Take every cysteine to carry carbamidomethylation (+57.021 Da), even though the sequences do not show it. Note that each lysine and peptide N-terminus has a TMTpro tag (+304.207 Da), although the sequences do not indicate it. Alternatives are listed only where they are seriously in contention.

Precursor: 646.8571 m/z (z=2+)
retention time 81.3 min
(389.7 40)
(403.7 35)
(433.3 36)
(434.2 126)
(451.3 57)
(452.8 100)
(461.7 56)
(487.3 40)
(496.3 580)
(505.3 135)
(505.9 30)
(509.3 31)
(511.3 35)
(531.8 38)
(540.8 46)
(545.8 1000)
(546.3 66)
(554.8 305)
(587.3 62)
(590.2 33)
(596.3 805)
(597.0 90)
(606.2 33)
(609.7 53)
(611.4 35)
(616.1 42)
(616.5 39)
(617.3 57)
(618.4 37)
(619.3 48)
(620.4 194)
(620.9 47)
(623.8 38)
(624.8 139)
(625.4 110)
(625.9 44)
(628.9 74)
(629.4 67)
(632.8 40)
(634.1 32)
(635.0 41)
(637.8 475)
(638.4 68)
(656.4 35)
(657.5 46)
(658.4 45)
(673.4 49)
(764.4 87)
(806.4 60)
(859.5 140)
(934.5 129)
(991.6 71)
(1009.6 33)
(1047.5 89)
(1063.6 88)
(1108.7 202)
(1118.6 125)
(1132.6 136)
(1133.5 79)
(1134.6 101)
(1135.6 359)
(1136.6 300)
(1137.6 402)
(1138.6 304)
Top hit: EWWQLAR - 0.90
Modified residues: only the fixed ones | Chemical formula: C55[13C]7H90N14[15N]2O14 | Precursor error: -0.1 ppm | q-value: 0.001 | From protein: N-acetyltransferase domain-containing protein (KY5_8120c, A0A291QNG0) | Protein positions: 202-208 | Taxon: Streptomyces formicae | Precursor neutral mass: 1291.700 Da
Peaks accounted for:
- y4, 487.3
- y5, 673.4
- y6, 859.5
- b1, 434.2
- b2, 620.4
- b3, 806.4
- b4, 934.5
- b5, 1047.5
- b6, 1118.6
- y5-NH3, 656.4
- p-H2O++, 637.8

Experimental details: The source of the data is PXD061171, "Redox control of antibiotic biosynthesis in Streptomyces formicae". The sample analysed here came from Streptomyces formicae. Sample conditions: material: whole-cell biomass; medium: SFM agar; time: 5 days growth. enzyme=trypsin. The instrument was Orbitrap Eclipse, and the fragmentation method was CID. Fragments were measured at unit resolution, so match them within 0.5 m/z.